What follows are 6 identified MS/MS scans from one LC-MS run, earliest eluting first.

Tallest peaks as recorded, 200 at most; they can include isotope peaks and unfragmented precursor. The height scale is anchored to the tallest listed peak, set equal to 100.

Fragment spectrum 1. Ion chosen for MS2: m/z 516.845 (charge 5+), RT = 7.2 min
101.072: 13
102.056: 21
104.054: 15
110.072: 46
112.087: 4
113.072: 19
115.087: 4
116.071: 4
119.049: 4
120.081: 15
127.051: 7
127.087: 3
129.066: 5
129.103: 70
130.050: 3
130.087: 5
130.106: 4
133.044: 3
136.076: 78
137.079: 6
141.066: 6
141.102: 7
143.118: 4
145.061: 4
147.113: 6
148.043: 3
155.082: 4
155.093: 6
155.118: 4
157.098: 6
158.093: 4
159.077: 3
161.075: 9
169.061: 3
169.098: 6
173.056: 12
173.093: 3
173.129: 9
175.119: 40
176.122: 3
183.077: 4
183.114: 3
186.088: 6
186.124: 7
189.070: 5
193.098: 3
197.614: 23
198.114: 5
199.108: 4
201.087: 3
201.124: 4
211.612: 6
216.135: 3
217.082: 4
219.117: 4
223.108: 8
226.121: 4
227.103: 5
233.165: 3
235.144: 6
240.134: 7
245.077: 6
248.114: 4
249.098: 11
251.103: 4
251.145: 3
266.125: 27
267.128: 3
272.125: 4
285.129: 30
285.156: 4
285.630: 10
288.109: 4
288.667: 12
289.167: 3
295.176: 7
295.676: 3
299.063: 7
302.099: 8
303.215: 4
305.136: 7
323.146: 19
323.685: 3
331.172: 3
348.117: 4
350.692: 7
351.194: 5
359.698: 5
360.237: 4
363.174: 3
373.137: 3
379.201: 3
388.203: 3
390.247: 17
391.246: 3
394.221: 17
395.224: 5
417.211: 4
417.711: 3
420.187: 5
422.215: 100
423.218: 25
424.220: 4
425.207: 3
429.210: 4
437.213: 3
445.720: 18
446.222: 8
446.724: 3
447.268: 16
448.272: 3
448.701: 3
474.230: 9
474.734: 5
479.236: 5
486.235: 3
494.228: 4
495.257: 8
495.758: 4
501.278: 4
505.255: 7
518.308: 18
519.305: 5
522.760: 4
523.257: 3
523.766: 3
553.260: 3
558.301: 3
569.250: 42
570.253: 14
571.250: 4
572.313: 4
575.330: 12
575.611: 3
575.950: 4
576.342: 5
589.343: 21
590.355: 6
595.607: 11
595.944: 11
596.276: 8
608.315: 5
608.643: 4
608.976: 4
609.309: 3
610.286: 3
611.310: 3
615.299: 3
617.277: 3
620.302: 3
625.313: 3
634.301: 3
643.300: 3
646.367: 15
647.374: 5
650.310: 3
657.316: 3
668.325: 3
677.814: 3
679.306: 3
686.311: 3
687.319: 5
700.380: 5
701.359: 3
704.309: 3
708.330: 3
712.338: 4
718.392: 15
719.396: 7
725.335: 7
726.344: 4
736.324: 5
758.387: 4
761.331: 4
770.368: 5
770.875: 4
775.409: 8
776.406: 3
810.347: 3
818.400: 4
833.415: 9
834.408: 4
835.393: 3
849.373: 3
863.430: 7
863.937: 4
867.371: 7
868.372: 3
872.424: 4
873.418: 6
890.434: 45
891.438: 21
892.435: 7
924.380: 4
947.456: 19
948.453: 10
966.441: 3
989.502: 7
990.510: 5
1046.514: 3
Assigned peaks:
Q immonium 101.07
E immonium 102.06
M immonium 104.05
H immonium 110.07
R-NH3 immonium 112.09
int. GV-CO 129.10
int. GV-CO M+1 130.11
C(cam) immonium 133.04
Y immonium 136.08
Y immonium M+1 137.08
int. GD-CO 145.06
int. GV 157.10
y1-NH3 158.09
int. GM-CO 161.08
int. GD 173.06
int. EA-CO 173.09
y1 175.12
y1 M+1 176.12
int. EA-H2O 183.08
int. QG 186.09
int. GM 189.07
int. EA 201.09
b4++ 211.61
int. SK 216.14
int. DE-CO 217.08
y6+++ 240.13
int. DE 245.08
b2-H2O 248.11
b2-NH3 249.10
y4-NH3++ 251.15
b2 266.13
b2 M+1 267.13
int. VGD 272.13
int. QGV 285.16
y5++ 295.18
y5++ M+1 295.68
int. GDE 302.10
y2 303.22
b3-H2O 305.14
b3 323.15
y6-H2O++ 350.69
y6-H2O++ M+1 351.19
y6++ 359.70
int. GDEA 373.14
y3 390.25
y3 M+1 391.25
a4 394.22
a4 M+1 395.22
y7++ 417.21
y7++ M+1 417.71
b4 422.22
b4 M+1 423.22
b4 M+2 424.22
int. GQKD 429.21
y8-NH3++ 437.21
y8++ 445.72
y8++ M+1 446.22
y8++ M+2 446.72
y9++ 495.26
y9++ M+1 495.76
y4-NH3 501.28
b5 553.26
y5-NH3 572.31
y5 589.34
y6-H2O 700.38
y6-NH3 701.36
y6 718.39
y6 M+1 719.40
y7 833.42
y8-H2O 872.42
y8-NH3 873.42
y8 890.43
y8 M+1 891.44
y8 M+2 892.44
y9 989.50
y9 M+1 990.51
Possible identities:
* HQGVMVGMGQKDC[+57.0215]YVGDEAQSKR - 90%
Elemental formula: C105H170N34O36S3
Observed mass: 2579.189 Da

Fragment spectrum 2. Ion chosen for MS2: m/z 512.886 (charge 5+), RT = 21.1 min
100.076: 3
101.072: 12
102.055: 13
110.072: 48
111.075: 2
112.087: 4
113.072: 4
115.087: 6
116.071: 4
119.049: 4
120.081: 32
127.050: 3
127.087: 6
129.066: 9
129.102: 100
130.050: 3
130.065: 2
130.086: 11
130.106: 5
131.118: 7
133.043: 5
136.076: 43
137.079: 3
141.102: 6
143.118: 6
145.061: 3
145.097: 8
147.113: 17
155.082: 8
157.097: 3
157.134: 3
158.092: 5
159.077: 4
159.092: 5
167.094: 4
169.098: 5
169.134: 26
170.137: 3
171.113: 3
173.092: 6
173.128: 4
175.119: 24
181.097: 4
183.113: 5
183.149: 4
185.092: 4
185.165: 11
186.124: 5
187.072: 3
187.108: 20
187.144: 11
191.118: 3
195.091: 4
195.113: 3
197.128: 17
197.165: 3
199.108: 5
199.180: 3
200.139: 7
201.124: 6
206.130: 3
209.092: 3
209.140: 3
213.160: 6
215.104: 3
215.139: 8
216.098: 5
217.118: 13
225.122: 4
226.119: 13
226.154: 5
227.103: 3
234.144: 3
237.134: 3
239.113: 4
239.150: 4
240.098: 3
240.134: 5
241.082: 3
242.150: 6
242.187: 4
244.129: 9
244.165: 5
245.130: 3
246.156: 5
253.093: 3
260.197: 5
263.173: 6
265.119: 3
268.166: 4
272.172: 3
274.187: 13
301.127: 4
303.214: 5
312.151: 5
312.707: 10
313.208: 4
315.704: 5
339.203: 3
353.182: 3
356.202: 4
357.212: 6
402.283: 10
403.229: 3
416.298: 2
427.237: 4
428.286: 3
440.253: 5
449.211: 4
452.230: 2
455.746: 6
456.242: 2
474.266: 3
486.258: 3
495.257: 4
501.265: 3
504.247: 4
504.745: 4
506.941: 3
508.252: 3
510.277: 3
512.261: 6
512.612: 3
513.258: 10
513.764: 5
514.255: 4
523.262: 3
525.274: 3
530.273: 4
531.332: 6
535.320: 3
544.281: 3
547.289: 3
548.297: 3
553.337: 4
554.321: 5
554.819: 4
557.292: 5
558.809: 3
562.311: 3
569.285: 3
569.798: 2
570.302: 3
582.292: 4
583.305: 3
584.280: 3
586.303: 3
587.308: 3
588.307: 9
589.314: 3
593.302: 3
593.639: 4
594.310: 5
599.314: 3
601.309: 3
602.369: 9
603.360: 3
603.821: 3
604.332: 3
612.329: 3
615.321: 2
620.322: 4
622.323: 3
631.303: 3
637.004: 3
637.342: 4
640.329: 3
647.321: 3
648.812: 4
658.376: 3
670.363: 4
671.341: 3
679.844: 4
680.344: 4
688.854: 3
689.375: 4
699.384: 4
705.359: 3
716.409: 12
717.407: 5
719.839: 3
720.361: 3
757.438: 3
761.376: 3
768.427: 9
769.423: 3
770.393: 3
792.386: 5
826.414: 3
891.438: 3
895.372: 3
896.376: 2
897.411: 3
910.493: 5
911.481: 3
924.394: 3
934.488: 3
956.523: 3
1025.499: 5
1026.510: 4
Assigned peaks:
Q immonium 101.07
E immonium 102.06
H immonium 110.07
H immonium M+1 111.08
R-NH3 immonium 112.09
y1-H2O 129.10
y1-NH3 130.09
Y immonium 136.08
Y immonium M+1 137.08
y1 147.11
a2 169.13
a2 M+1 170.14
b2 197.13
b5-H2O++ 268.17
y2 303.21
b3 312.15
int. DKI 357.21
y3 402.28
y7++ 427.24
b4 440.25
y8++ 455.75
y9-H2O++ 504.25
y9-NH3++ 504.75
int. KYHT 530.27
y4 531.33
b5-H2O 535.32
b5 553.34
y10++ 569.80
y10++ M+1 570.30
y15+++ 599.31
y5 602.37
y11++ 620.32
y16+++ 637.00
y16+++ M+1 637.34
y12-H2O++ 679.84
y12-H2O++ M+1 680.34
y12++ 688.85
y6-NH3 699.38
y6 716.41
y6 M+1 717.41
y13-H2O++ 761.38
y13++ 770.39
y8 910.49
y9 1025.50
y9 M+1 1026.51
Possible identities:
* PVDKIVLQKYHTIN[+0.9840]GHNAEVRK - 98%
Elemental formula: C114H186N34O33
Observed mass: 2559.394 Da

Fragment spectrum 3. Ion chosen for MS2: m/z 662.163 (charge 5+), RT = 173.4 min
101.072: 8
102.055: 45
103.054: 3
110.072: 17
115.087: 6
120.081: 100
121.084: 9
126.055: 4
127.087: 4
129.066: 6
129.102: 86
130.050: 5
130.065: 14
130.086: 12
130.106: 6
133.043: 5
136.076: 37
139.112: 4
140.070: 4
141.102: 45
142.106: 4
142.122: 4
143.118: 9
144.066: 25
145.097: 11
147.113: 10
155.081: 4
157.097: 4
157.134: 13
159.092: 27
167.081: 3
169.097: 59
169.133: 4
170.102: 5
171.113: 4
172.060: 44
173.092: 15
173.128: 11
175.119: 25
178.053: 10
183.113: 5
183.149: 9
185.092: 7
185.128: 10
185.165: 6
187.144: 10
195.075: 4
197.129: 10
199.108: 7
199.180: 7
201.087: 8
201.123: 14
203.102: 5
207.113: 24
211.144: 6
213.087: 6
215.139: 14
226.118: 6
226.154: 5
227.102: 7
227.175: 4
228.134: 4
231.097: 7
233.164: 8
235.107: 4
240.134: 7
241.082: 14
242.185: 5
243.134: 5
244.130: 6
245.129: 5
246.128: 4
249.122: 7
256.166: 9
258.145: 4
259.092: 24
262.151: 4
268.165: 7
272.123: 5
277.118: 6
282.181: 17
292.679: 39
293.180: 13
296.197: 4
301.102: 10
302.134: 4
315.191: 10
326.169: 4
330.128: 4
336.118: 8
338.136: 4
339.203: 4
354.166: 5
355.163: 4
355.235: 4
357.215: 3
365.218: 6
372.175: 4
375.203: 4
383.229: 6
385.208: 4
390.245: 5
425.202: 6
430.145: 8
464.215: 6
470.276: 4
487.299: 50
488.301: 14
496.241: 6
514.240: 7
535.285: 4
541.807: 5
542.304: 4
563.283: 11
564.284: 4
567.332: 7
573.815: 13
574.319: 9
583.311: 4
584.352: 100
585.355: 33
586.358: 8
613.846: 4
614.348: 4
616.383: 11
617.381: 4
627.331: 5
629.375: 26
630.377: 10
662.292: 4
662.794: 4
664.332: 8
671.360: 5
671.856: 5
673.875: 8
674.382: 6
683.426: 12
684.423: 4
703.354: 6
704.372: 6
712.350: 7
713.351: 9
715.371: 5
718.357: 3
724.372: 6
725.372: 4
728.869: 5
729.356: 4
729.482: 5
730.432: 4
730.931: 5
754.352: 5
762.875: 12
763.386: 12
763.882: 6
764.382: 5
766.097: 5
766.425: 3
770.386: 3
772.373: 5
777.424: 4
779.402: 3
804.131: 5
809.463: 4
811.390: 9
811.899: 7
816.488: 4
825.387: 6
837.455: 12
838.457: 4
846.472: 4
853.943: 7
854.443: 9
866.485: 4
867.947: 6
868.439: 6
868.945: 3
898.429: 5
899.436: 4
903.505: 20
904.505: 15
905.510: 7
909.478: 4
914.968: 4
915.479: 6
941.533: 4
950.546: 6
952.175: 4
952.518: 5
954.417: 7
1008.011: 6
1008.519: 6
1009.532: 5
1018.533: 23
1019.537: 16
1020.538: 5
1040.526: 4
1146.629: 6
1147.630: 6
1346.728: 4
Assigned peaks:
E immonium 102.06
Y immonium 136.08
a2 141.10
a2 M+1 142.11
W immonium 159.09
b2 169.10
b2 M+1 170.10
y1 175.12
int. AGP 226.12
int. LGG 228.13
y2 262.15
int. GPL 268.17
b3 282.18
y5++ 292.68
y5++ M+1 293.18
int. TAE 302.13
int. AEE 330.13
int. DGY 336.12
int. AGPL 339.20
a4 355.24
int. LKD 357.22
b4-H2O 365.22
b4 383.23
y3 390.25
int. KDGY 464.22
y4-NH3 470.28
y4 487.30
y4 M+1 488.30
y10++ 573.82
y10++ M+1 574.32
b6 583.31
y5 584.35
y5 M+1 585.36
y5 M+2 586.36
y12++ 673.88
y12++ M+1 674.38
y6 683.43
b7 712.35
b15++ 762.88
y22+++ 766.10
y22+++ M+1 766.43
b17++ 867.95
b8 898.43
b8 M+1 899.44
y8 903.51
y8 M+1 904.51
y8 M+2 905.51
b18-H2O++ 915.48
y9 1018.53
y9 M+1 1019.54
y9 M+2 1020.54
y10 1146.63
y10 M+1 1147.63
Possible identities:
* PALTAEEWLGGRDAGPLLISLKDGYVPPKSR - 99%
Elemental formula: C150H240N40O44
Observed mass: 3305.779 Da

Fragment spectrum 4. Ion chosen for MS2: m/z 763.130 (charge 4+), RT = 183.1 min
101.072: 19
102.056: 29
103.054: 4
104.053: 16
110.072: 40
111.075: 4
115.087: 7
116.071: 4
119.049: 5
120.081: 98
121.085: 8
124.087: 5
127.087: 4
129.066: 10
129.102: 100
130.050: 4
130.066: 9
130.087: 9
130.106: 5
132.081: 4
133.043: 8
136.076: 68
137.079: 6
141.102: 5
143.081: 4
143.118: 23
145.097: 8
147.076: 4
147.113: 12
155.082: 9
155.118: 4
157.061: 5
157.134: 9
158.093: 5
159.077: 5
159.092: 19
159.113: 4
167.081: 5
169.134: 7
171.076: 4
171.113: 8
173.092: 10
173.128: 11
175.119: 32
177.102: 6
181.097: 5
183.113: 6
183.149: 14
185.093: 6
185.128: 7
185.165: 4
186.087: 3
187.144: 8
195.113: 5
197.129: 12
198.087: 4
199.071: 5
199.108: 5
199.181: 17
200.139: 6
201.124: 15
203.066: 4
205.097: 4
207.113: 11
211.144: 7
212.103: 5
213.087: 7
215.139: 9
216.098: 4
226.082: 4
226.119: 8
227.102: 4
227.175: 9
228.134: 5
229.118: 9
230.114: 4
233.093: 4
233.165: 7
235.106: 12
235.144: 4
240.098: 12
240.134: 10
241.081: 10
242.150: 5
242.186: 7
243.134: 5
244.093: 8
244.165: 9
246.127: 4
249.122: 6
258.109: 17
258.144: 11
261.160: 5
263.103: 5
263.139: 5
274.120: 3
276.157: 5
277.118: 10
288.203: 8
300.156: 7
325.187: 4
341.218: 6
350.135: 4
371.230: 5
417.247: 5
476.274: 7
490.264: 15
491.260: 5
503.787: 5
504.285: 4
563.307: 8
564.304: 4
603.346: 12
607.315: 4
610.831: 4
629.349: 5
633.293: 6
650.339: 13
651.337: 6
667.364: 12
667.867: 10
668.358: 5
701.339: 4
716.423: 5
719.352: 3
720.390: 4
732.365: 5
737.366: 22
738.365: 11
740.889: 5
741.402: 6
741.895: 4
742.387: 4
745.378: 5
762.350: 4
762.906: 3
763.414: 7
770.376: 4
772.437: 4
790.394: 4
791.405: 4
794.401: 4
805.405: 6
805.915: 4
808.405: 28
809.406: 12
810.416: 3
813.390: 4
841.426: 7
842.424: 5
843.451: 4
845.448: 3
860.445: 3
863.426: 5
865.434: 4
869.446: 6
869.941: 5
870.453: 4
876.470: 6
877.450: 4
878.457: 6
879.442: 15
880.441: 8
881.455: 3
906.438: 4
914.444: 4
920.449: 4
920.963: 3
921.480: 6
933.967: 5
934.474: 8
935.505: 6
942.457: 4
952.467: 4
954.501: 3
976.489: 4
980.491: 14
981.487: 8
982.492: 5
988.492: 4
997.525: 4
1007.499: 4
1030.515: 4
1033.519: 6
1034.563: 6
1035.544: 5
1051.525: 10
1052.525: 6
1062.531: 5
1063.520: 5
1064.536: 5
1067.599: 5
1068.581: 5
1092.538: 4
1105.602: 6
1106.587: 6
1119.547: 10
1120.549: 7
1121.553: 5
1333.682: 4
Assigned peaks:
Q immonium 101.07
E immonium 102.06
M immonium 104.05
F immonium 120.08
F immonium M+1 121.09
y1-H2O 129.10
y2-NH3++ 130.07
y1-NH3 130.09
C(cam) immonium 133.04
Y immonium 136.08
Y immonium M+1 137.08
y1 147.11
int. AAS-H2O 212.10
int. AAS 230.11
b2 242.19
y2-H2O 258.14
y2 276.16
int. ALD 300.16
b3 371.23
y4 476.27
y5 563.31
y6 650.34
y6 M+1 651.34
b11++ 667.36
b11++ M+1 667.87
y7-H2O 719.35
y7 737.37
y7 M+1 738.37
b12++ 740.89
b6 772.44
y8-H2O 790.39
y8 808.41
y8 M+1 809.41
y8 M+2 810.42
b14-H2O++ 860.45
b14++ 869.45
b14++ M+1 869.94
y9 879.44
y9 M+1 880.44
b15++ 933.97
b15++ M+1 934.47
b7 935.51
y10 980.49
y10 M+1 981.49
y10 M+2 982.49
y11-H2O 1033.52
b8 1034.56
y11 1051.53
y11 M+1 1052.53
b9 1105.60
Possible identities:
* IKEKLC[+57.0215]YVALDFEQEMATAASSSSLEK picked at isotope +1 - 90%
Elemental formula: C132H214N32O46S2
Observed mass: 3048.491 Da (M+1 peak)

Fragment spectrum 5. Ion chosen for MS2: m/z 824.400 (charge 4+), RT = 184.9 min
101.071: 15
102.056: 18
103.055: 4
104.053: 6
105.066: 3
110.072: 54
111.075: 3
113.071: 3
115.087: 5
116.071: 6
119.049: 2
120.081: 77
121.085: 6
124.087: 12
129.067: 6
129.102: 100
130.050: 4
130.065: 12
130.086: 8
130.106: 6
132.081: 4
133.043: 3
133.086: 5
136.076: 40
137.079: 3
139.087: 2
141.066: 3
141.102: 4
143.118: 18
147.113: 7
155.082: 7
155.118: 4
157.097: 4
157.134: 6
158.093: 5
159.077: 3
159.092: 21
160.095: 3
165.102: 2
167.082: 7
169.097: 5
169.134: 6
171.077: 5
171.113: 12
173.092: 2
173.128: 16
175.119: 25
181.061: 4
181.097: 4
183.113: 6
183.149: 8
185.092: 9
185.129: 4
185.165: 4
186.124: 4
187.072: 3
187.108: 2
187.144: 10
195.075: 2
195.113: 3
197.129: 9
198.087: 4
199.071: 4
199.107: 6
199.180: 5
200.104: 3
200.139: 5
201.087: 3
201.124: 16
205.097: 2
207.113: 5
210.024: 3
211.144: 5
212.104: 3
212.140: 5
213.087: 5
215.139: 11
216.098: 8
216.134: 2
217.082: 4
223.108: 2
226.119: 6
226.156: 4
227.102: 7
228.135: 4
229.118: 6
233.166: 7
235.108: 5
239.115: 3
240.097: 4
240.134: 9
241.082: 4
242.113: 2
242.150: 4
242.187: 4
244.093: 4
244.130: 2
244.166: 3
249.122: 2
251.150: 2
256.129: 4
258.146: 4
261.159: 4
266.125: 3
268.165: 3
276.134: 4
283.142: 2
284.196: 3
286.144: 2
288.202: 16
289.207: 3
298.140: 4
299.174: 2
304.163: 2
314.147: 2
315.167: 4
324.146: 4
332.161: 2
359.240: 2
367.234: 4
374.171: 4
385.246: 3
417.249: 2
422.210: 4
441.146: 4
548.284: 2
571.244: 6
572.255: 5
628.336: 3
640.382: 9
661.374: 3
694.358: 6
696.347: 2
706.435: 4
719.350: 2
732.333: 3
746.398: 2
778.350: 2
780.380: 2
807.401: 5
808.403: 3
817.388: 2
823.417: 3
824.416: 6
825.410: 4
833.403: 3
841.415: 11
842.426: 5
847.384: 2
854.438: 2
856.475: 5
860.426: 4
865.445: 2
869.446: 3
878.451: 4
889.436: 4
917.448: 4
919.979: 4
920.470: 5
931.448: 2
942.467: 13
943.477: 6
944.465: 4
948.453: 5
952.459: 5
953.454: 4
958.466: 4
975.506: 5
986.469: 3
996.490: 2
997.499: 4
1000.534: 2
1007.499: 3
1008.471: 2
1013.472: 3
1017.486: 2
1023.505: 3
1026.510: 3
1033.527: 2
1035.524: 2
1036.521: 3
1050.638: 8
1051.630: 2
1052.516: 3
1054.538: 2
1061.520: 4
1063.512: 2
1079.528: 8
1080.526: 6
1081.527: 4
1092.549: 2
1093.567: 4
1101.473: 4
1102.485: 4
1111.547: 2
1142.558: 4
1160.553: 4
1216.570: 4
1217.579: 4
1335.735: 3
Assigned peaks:
E immonium 102.06
M immonium 104.05
H immonium 110.07
H immonium M+1 111.08
F immonium 120.08
F immonium M+1 121.09
Y immonium 136.08
Y immonium M+1 137.08
y1-NH3 158.09
W immonium 159.09
W immonium M+1 160.10
y1 175.12
a2 183.15
b2 211.14
int. GII 284.20
y2 288.20
y2 M+1 289.21
int. GIIT 385.25
y3 417.25
y5 694.36
y6 841.42
y7 942.47
y7 M+1 943.48
y14++ 952.46
y8-H2O 1061.52
y8 1079.53
y8 M+1 1080.53
y8 M+2 1081.53
y9 1216.57
y9 M+1 1217.58
Possible identities:
* PIEHGIITNWDDMEKIWHHTFYNELR - 90%
Elemental formula: C151H216N40O42S
Observed mass: 3293.571 Da

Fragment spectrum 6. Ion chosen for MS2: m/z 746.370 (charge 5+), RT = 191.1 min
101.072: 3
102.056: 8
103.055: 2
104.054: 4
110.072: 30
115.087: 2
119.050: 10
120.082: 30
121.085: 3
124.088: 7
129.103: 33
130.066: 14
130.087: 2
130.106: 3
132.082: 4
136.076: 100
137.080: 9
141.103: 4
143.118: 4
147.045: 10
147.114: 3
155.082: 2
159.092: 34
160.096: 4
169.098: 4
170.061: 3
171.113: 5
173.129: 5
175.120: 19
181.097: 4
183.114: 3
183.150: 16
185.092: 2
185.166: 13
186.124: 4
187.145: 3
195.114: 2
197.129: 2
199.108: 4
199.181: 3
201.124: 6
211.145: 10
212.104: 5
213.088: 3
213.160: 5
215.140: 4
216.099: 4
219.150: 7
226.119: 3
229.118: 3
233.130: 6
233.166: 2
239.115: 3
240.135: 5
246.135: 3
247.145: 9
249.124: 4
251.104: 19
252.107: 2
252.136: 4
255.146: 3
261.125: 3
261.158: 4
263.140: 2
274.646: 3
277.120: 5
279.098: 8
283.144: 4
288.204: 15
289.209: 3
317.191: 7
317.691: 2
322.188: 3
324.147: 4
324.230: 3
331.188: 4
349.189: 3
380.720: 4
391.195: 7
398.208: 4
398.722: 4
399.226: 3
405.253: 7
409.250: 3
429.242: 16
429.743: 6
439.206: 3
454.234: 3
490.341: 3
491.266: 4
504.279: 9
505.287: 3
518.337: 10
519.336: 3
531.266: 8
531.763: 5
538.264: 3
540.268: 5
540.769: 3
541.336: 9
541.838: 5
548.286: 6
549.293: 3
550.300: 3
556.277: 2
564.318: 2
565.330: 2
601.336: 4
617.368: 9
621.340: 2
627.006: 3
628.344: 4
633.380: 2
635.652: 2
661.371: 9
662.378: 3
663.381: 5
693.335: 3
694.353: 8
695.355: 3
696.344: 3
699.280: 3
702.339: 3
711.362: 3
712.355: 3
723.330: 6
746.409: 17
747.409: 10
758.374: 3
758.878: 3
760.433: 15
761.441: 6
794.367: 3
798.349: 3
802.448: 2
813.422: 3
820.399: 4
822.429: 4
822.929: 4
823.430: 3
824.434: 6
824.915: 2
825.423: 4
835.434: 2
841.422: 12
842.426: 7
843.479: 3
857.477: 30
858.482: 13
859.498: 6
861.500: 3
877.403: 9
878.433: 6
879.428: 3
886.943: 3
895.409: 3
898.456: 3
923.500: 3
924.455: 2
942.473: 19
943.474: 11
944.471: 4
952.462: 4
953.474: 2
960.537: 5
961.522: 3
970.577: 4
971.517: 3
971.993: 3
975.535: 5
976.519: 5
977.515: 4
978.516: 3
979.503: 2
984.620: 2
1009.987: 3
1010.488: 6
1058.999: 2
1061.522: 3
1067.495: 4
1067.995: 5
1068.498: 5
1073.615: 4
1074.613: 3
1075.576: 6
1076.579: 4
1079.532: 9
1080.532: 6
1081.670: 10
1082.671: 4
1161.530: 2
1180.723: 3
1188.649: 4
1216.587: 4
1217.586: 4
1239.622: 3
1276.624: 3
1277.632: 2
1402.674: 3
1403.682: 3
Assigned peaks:
E immonium 102.06
M immonium 104.05
H immonium 110.07
F immonium 120.08
F immonium M+1 121.09
a1 129.10
a1 M+1 130.11
Y immonium 136.08
Y immonium M+1 137.08
int. GI-CO 143.12
W immonium 159.09
W immonium M+1 160.10
int. GI 171.11
int. VT-CO 173.13
y1 175.12
int. VT-H2O 183.11
int. PI-CO 183.15
int. IV-CO 185.17
int. VT 201.12
int. PI 211.15
int. IV 213.16
int. TN 216.10
int. YP-CO 233.13
int. HT 239.12
int. TF 249.12
int. YP 261.13
y2 288.20
y2 M+1 289.21
int. WH 324.15
b7-NH3++ 454.23
b8++ 491.27
y8-H2O++ 531.27
y8-H2O++ M+1 531.76
y8++ 540.27
y8++ M+1 540.77
int. KIWH 565.33
y10-NH3++ 693.34
y5 694.35
y5 M+1 695.36
y11++ 758.37
y11++ M+1 758.88
y12-H2O++ 813.42
y12++ 822.43
y12++ M+1 822.93
y12++ M+2 823.43
y6 841.42
y6 M+1 842.43
y13-NH3++ 878.43
y13++ 886.94
y7-H2O 924.46
y7 942.47
y7 M+1 943.47
y7 M+2 944.47
y14++ 952.46
y15++ 1009.99
y15++ M+1 1010.49
y16-NH3++ 1059.00
y8-H2O 1061.52
y16++ 1067.50
y16++ M+1 1068.00
y16++ M+2 1068.50
y8 1079.53
y8 M+1 1080.53
y9 1216.59
y9 M+1 1217.59
y10 1402.67
y10 M+1 1403.68
Possible identities:
* [+43.0058]-LKYPIEHGIVTNWDDMEKIWHHTFYNELR - 90%
Elemental formula: C172H247N45O47S
Observed mass: 3726.814 Da

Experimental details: Taxon: Homo sapiens. Fragmentation used: HCD.